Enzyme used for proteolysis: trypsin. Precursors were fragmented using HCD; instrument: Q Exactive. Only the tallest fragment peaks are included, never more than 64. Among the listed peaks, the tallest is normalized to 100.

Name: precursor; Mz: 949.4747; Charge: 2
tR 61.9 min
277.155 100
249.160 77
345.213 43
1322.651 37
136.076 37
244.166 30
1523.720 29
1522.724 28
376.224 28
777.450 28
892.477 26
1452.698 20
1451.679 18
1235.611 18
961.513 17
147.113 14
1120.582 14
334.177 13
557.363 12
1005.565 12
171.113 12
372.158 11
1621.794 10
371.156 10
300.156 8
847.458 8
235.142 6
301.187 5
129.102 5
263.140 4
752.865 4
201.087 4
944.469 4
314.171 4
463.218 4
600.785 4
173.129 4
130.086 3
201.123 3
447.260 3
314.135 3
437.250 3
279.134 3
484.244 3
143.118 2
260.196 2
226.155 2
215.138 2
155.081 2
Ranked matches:
- IYVAESDDIDGYLVTPK [0.99]
Molecular formula: C86H132N18O30
Error: -0.4 ppm
Bond coverage: 13 of 16
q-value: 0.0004
Precursor neutral mass: 1896.935 Da
Residues whose order the peaks leave open: I1-Y2, G11-Y12, L13-V14
Identified fragments: 129.102 [y1-H2O]; 130.086 [y1-NH3]; 136.076 [imm Y]; 143.118 [internal VA-CO]; 147.113 [y1]; 171.113 [internal VA]; 173.129 [internal VT-CO]; 201.087 [internal AE]; 201.123 [internal VT]; 226.155 [y2-H2O]; 235.142 [internal YV-CO]; 244.166 [y2]; 249.160 [a2]; 263.140 [internal YV]; 277.155 [b2]; 300.156 [internal VAE]; 334.177 [internal YVA]; 345.213 [y3]; 376.224 [b3]; 447.260 [b4]; 463.218 [internal YVAE]; 557.363 [y5]; 752.865 [y14-H2O^2]; 777.450 [y7]; 892.477 [y8]; 1005.565 [y9]; 1120.582 [y10]; 1235.611 [y11]; 1322.651 [y12]; 1451.679 [y13]; 1522.724 [y14]; 1523.720 [y14 13C]; 1621.794 [y15]